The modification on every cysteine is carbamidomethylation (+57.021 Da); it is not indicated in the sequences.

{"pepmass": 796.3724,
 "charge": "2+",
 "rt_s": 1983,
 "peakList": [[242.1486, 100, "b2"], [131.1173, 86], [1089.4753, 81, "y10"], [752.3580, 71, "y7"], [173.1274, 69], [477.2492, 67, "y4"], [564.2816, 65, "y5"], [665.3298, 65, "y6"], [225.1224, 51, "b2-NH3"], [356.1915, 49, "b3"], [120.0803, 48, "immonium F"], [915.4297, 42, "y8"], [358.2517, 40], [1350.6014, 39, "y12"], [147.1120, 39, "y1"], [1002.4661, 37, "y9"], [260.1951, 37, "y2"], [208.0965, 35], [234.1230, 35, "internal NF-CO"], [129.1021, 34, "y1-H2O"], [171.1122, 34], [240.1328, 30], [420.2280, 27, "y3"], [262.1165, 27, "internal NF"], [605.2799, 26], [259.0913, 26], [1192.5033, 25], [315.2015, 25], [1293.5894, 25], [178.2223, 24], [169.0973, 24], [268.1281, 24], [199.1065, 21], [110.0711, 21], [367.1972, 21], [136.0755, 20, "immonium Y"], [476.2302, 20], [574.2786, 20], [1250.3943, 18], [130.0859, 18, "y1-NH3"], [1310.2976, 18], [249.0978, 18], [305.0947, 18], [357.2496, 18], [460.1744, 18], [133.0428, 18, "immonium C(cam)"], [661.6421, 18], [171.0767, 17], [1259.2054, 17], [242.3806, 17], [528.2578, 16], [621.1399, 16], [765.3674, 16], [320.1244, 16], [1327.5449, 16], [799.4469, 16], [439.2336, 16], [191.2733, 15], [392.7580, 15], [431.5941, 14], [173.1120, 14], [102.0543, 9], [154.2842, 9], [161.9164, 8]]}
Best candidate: LQNFSSYSTSGCLK (confidence 0.99)
Modifications: only the fixed ones; Precursor error: -2.9 ppm; Cleavages seen: 12 of 13; Measured neutral mass: 1590.730 Da

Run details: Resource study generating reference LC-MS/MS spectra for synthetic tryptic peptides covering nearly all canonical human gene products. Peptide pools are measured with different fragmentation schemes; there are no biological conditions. Sample details: run type: standard. Precursors were fragmented using HCD. Source: synthetic peptides.